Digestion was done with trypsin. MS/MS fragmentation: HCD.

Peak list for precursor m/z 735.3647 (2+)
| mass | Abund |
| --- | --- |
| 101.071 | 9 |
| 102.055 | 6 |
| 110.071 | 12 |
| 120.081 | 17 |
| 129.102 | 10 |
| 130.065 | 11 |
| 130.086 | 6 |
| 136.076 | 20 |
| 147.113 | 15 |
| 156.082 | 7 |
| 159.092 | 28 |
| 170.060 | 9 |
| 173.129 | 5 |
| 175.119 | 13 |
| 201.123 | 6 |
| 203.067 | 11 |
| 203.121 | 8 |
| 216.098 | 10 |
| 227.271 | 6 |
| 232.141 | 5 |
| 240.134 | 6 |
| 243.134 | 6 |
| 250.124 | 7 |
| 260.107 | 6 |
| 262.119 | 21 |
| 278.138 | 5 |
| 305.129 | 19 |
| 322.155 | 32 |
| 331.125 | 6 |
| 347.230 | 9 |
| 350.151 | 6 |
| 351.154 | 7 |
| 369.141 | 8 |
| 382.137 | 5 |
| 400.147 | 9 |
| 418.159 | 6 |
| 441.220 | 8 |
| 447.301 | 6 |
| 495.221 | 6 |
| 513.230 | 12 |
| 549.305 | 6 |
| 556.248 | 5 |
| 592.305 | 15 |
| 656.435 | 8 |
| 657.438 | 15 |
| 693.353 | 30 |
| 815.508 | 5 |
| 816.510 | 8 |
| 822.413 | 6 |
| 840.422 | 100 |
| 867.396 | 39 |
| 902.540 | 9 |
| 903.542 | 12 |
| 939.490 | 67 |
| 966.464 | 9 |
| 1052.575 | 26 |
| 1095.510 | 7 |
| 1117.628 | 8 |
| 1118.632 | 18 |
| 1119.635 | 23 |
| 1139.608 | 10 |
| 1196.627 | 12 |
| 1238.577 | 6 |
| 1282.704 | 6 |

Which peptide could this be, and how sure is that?
SDAGSLVFTSSSVGR
Posterior probability: 99%

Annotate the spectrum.
175.12,y1
232.14,y2
592.31,y6
693.35,y7
840.42,y8
939.49,y9
1052.58,y10
1139.61,y11
1196.63,y12
203.07,b2
331.13,b4
418.16,b5
822.41,y8-H2O
400.15,b5-H2O
513.23,b6-H2O
173.13,int(SL-CO)
201.12,int(SL)
216.10,int(AGS)
120.08,F immonium

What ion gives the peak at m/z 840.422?
m/z 840.422 represents y8, namely the last 8 residues (FTSSSVGR), charge 1+.

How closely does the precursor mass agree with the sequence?
Calculated m/z: 735.3652; error: -0.6 ppm.

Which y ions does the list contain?
y1, y2, y6, y7, y8, y9, y10, y11 and y12.